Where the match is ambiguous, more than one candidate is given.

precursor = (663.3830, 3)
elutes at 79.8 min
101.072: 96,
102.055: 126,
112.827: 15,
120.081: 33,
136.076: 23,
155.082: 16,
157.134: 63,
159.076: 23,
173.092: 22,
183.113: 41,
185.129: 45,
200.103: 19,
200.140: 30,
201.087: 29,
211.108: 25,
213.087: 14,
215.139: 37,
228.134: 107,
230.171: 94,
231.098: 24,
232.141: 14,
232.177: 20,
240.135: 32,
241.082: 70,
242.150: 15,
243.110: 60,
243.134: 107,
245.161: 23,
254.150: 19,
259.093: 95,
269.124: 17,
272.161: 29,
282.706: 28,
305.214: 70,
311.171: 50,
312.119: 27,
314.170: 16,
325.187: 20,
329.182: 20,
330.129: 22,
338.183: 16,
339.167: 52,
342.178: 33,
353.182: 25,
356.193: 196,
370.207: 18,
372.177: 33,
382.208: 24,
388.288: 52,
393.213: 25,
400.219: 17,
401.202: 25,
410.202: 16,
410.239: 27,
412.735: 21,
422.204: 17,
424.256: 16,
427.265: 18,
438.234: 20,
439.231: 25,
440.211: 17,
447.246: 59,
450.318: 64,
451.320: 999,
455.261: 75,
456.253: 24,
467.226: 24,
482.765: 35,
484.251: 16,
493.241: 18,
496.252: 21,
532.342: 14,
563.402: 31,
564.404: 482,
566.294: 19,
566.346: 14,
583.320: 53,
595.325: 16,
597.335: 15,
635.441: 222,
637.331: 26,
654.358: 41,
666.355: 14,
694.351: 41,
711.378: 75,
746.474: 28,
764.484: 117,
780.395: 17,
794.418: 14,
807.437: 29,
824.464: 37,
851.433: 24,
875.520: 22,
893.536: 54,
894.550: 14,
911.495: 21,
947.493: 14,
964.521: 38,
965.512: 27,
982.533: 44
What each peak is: 451.320 y1 +K[+304.2071], 564.404 y2 +L, 282.706 y2^2, 635.441 y3 +A, 764.484 y4 +E, 228.134 b2 +LN, 356.193 b3 +Q, 455.261 b4 +V, 583.320 b5 +Q, 654.358 b6 +A, 711.378 b7 +G, 824.464 b8 +L, 911.495 b9 +S, 982.533 b10 +A, 746.474 y4-H2O, 875.520 y5-H2O, 211.108 b2-NH3, 338.183 b3-H2O, 339.167 b3-NH3, 438.234 b4-NH3, 566.294 b5-NH3, 637.331 b6-NH3, 694.351 b7-NH3, 807.437 b8-NH3, 964.521 b10-H2O, 965.512 b10-NH3, 200.140 a2, 427.265 a4, 157.134 int(AL-CO), 159.076 int(SA), 173.092 int(EA-CO), 185.129 int(AL), 200.103 int(QA), 201.087 int(EA), 215.139 int(LE-CO), 231.098 int(EE-CO), 241.082 int(EE-H2O), 242.150 int(AGL), 243.110 int(NQ), 243.134 int(LE), 254.150 int(LSA-H2O), 259.093 int(EE), 272.161 int(LSA), 312.119 int(EEA-H2O), 314.170 int(ALE), 329.182 int(AGLS), 330.129 int(EEA), 342.178 int(NQV), 370.207 int(QAGL), 372.177 int(LEE), 401.202 int(SALE), 101.072 immonium Q, 102.055 immonium E, 305.214 intact tag
Putative peptide: LNQVQAGLSALEEALK[+304.2071] 0.99
Mods: a TMTpro tag on K16 | Chemical formula: C81[13C]7H151N21[15N]2O28 | Bonds covered: 13 of 15 | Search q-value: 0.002

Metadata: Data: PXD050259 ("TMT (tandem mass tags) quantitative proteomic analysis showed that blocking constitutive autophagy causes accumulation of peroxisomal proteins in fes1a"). The sample under study is from Arabidopsis thaliana. Sample details: material: seedlings; medium: MS solid medium. enzyme=trypsin. For these measurements the instrument was Q Exactive HF and fragmentation was done by HCD.